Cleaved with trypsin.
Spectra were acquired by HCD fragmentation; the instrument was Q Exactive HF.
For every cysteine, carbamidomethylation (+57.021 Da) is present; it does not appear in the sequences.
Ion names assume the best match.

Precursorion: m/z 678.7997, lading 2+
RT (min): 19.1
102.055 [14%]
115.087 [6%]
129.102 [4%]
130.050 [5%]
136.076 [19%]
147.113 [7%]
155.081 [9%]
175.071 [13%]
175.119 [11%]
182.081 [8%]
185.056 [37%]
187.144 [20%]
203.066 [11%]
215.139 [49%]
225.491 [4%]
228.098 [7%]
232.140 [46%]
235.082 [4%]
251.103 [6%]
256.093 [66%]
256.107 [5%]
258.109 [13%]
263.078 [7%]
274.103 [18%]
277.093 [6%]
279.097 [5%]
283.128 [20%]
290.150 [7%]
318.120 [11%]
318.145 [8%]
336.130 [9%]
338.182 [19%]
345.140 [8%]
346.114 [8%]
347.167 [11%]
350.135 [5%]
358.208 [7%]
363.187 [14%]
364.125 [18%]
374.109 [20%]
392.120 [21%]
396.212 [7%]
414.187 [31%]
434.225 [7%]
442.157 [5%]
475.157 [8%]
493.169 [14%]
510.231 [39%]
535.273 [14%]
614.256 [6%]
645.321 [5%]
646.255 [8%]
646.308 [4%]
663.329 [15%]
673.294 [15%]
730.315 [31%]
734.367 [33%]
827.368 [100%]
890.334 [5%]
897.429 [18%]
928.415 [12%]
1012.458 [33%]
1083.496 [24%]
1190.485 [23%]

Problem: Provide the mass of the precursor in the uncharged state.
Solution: Take the m/z, subtract 1.00728, multiply what remains by 2, and you get 1355.585 Da.

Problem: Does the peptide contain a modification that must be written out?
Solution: None.

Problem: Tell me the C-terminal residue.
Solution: K = lysine.

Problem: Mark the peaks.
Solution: b3-H2O 256.09, b2-H2O 185.06, y9 1012.46, y7 734.37, y10 1083.50, immonium Y 136.08, y8 897.43, b3 274.10, y6 663.33, immonium E 102.06, y3 363.19, y5 535.27, a2 175.07, internal AAD 258.11, b2 203.07, b4 345.14, y1 147.11, y4 434.23, b5-H2O 442.16, internal ADY 350.14, y6-H2O 645.32, y6-NH3 646.31, y1-H2O 129.10

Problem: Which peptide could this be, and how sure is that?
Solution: DSAADYAQTASEK [confident]

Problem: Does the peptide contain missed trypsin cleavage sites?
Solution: Zero missed sites.

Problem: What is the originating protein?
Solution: Protein kinase domain-containing protein (AXX17_At5g16450, A0A178UAA2, Arabidopsis thaliana), residues 237 to 249 (other genes whose proteins hold it: 3).

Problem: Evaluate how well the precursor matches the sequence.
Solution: Compared with the calculated m/z (678.7993), the error amounts to +0.5 ppm.